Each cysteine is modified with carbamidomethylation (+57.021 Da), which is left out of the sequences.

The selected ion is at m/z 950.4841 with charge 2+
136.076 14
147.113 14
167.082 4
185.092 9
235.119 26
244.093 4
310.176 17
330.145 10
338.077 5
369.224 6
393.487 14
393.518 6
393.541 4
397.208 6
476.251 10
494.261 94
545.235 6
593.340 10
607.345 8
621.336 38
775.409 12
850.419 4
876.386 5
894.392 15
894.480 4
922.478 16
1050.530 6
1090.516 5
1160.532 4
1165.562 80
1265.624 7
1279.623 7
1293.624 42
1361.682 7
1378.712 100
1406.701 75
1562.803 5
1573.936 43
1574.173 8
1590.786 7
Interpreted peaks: 1378.712: a12, 494.261: y4, 1165.562: b10, 1406.701: b12, 1293.624: b11, 621.336: b5, 310.176: y2, 922.478: b8, 136.076: immonium Y, 147.113: y1, 775.409: b7, 593.340: a5, 476.251: y4-H2O, 185.092: int(PS), 607.345: y5, 1279.623: y11, 1590.786: b14, 1265.624: a11, 1050.530: b9, 545.235: int(PGFQD), 397.208: y3, 1562.803: a14, 244.093: int(QD), 167.082: int(PS-H2O), 894.480: a8
Top candidate: RLTSYPGFQDQLPSYK [high]
Formula: C87H130N22O26 | Calculated monoisotopic mass: 1898.9527 Da | Mass error: +0.5 ppm | Cleavages seen: 10 of 15 | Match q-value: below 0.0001 | Protein: Family C56 non-peptidase homologue (C56 family) (G4VDR4) | Organism: Schistosoma mansoni | Residues the ladder does not order: R1-Y5, P6-G7

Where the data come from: Origin (species): Schistosoma mansoni. Recorded for this sample: material: esophageal fragment; time: adult, 45 days after mouse infection. Digestion enzyme: trypsin.